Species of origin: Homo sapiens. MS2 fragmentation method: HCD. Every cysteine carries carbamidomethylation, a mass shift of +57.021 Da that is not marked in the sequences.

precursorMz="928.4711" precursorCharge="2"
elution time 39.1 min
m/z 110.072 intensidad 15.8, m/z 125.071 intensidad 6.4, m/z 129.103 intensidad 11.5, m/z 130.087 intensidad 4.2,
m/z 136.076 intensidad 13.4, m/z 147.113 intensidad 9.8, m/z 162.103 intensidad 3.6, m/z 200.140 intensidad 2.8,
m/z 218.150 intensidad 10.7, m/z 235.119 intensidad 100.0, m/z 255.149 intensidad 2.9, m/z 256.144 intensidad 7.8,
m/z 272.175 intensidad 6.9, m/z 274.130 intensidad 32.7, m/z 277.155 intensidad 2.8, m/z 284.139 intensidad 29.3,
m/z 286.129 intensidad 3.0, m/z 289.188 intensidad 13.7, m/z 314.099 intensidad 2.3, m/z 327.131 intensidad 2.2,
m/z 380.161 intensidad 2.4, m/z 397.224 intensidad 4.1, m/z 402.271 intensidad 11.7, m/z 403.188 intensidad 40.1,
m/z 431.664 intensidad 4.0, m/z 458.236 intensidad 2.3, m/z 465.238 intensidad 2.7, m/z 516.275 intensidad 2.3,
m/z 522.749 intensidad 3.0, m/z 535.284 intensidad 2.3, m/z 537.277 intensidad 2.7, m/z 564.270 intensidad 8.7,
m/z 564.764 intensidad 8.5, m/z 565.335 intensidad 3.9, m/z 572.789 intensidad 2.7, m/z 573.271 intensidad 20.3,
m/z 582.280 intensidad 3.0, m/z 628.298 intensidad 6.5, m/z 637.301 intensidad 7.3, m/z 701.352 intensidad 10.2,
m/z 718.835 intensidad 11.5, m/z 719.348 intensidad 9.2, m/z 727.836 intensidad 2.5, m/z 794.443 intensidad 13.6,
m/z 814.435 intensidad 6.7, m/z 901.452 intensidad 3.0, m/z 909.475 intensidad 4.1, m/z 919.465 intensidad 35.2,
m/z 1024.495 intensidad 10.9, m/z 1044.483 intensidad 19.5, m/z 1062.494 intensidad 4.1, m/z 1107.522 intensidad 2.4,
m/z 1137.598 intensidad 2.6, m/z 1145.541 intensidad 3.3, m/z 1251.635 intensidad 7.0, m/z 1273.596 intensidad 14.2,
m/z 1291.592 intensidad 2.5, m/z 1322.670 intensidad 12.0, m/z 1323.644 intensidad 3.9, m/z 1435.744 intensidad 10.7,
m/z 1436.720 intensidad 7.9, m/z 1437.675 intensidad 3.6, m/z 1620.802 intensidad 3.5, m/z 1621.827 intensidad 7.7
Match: HPWIANIDDTQYLAAK (99%)
Modified residues: none
From protein: Beta-Ala-His dipeptidase (CNDP1, Q96KN2)
Residues: 416-431
Precursor neutral mass: 1854.928 Da
Order not shown by the fragments: H1-P2, N6-I7
Peaks accounted for:
110.072,immonium H
129.103,y1-H2O
130.087,y1-NH3
136.076,immonium Y
147.113,y1
200.140,y2-H2O
218.150,y2
235.119,b2
256.144,int PW-CO
277.155,int YL
284.139,int PW
289.188,y3
397.224,int PWI
402.271,y4
403.188,b3-H2O
465.238,b8-H2O++
516.275,b4-H2O
522.749,b9-H2O++
565.335,y5
573.271,b10-H2O++
582.280,b10++
637.301,b11-H2O++
701.352,b6-H2O
718.835,b12-H2O++
727.836,b12++
794.443,y7
814.435,b7-H2O
909.475,y8
919.465,prec-H2O++
1024.495,y9
1044.483,b9-H2O
1062.494,b9
1145.541,b10-H2O
1251.635,y11
1273.596,b11-H2O
1291.592,b11
1322.670,y12
1435.744,y13
1620.802,b14-H2O
1621.827,y14